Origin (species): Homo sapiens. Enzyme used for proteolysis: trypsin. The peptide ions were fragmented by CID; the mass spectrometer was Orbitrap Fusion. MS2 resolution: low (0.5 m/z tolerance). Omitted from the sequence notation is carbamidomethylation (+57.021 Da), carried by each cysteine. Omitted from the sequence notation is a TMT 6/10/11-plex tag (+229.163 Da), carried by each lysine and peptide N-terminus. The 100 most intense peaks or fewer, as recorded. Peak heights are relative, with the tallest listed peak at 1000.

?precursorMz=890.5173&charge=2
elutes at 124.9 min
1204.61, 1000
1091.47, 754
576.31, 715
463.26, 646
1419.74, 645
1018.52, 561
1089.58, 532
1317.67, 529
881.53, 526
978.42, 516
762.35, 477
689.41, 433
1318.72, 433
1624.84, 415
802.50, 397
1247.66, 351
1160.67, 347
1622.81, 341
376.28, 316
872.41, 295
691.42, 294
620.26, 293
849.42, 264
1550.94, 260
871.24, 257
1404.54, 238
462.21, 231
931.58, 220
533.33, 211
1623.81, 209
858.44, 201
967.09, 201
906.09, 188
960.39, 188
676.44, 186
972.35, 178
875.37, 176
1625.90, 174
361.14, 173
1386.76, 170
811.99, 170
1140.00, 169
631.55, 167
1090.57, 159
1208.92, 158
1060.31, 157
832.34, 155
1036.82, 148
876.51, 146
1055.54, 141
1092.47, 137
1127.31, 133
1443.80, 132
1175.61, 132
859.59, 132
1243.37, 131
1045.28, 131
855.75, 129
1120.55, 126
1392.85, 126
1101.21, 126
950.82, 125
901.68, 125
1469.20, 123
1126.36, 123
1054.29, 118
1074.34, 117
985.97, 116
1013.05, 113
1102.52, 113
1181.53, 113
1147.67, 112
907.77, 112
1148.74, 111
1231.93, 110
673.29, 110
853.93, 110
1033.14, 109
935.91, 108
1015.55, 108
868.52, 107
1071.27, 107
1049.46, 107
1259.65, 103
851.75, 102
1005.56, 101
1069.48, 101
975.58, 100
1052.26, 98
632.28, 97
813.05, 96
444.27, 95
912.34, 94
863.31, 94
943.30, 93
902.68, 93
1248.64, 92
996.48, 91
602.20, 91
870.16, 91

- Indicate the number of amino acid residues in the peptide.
  13 residues in total.

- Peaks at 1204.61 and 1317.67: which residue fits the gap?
  Measured gap 113.06 versus residue mass 113.08: a match to leucine or isoleucine (L/I).

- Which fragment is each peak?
  - 376.28: y1 +K
- 463.26: y2 +S
- 576.31: y3 +L
- 689.41: y4 +I
- 802.50: y5 +L
- 931.58: y6 +E
- 1018.52: y7 +S
- 1089.58: y8 +A
- 1160.67: y9 +A
- 1247.66: y10 +S
- 1318.72: y11 +A
- 1419.74: y12 +T
- 361.14: b1 +M
- 462.21: b2 +T
- 533.33: b3 +A
- 620.26: b4 +S
- 691.42: b5 +A
- 762.35: b6 +A
- 849.42: b7 +S
- 978.42: b8 +E
- 1091.47: b9 +L
- 1204.61: b10 +I
- 1317.67: b11 +L
- 444.27: b2-H2O
- 602.20: b4-H2O
- 673.29: b5-H2O
- 960.39: b8-H2O
- 1386.76: b12-H2O
- 881.53: parent-H2O(2+)
- 1090.57: y8 M+1
- 1092.47: b9 M+1
- 1248.64: y10 M+1

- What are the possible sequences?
  MTASAASELILSK
How sure: 0.99

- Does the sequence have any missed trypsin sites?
  Count: 0.